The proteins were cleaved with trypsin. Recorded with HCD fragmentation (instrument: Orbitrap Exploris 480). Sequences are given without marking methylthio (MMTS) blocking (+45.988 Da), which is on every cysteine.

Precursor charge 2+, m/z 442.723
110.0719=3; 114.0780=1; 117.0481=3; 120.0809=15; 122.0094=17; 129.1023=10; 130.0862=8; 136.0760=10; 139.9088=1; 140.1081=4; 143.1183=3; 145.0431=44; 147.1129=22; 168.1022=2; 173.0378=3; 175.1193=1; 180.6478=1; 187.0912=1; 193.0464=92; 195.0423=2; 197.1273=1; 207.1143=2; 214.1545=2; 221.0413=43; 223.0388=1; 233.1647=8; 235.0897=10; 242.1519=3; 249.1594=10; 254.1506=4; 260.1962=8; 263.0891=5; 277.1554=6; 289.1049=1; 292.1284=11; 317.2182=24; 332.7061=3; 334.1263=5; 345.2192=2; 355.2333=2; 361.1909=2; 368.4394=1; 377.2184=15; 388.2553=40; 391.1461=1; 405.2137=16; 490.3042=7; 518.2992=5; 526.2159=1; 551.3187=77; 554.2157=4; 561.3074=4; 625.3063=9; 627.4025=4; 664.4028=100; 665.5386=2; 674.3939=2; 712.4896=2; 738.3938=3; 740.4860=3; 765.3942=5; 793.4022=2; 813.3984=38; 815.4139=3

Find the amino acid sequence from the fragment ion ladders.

The neutral mass is 883.431 Da for the 2+ precursor at m/z 442.723.

y series | from C-terminus | start H2O + H+ (19.018):
y1 147.1129: +128.0951 = K
y2 260.1962: +113.0833 = L/I
y3 317.2182: +57.0220 = G
y4 388.2553: +71.0371 = A
y5 551.3187: +163.0634 = Y
y6 664.4028: +113.0841 = L/I
y7 813.3984: +148.9956 = C(+45.99)
The whole peptide (MH+) lies 71.04 above the last y ion, matching A

The b ions, taken from the N-terminus, build up from a proton (1.007):
b2 221.0413: +220.0340 = a gap (could be A + C(+45.99), in either order)
b3 334.1263: +113.0850 = L/I

So the match is ACLYAGIK, and its mass works out to 883.430 Da. These steps cannot tell L from I.

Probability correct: 99%
Fragment ions: 664.4028 = y6 | 193.0464 = a2 | 551.3187 = y5 | 221.0413 = b2 | 388.2553 = y4 | 813.3984 = y7 | 317.2182 = y3 | 147.1129 = y1 | 405.2137 = internal LYAG | 292.1284 = internal YAG | 136.0760 = immonium Y | 249.1594 = internal LY-CO | 129.1023 = y1-H2O | 260.1962 = y2 | 130.0862 = y1-NH3 | 277.1554 = internal LY | 334.1263 = b3 | 263.0891 = internal CL | 332.7061 = y6^2 | 242.1519 = internal AGI